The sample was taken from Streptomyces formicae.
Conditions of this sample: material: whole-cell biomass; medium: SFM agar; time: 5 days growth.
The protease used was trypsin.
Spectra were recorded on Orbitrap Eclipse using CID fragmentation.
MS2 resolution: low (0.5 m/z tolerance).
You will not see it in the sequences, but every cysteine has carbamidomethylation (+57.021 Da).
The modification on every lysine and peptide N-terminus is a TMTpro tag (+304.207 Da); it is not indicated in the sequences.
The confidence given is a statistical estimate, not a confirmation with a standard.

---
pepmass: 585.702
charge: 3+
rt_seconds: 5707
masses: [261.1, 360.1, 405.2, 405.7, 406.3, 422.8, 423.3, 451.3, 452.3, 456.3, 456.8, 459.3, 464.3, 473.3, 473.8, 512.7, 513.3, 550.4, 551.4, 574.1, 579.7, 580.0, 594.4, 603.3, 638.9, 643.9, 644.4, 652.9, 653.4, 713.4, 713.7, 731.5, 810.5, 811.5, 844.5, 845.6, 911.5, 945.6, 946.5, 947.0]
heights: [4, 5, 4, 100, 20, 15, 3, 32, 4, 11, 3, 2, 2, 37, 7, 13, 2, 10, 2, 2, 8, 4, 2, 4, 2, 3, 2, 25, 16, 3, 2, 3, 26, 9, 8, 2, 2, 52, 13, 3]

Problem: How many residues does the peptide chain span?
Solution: Residue count: 10.

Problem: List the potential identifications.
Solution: VVDLLTPYVK
Estimated confidence: very high

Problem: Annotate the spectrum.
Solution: y4^2 = 405.7 | b5^2 = 422.8 | y1 = 451.3 | y1 iso1 = 452.3 | y5^2 = 456.3 | b6-H2O^2 = 464.3 | b6^2 = 473.3 | y6^2 or b7-H2O^2 = 512.7 | y2 = 550.4 | y2 iso1 = 551.4 | b8-H2O^2 = 594.4 | b9-H2O^2 = 643.9 | b9^2 = 652.9 | b4 = 731.5 | y4 = 810.5 | y4 iso1 = 811.5 | b5 = 844.5 | b5 iso1 = 845.6 | y5 = 911.5 | b6 = 945.6 | b6 iso1 = 946.5

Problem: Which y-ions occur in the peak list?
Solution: y1, y2, y4 and y5.

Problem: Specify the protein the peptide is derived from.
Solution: ATP synthase subunit beta (atpD, A0ABY3WJ22), residues 149 to 158.

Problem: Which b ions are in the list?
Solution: b4, b5, b6 and b9.

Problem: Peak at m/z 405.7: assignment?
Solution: m/z 405.7 is due to y4^2, that is, the last 4 residues (PYVK), charge 2+.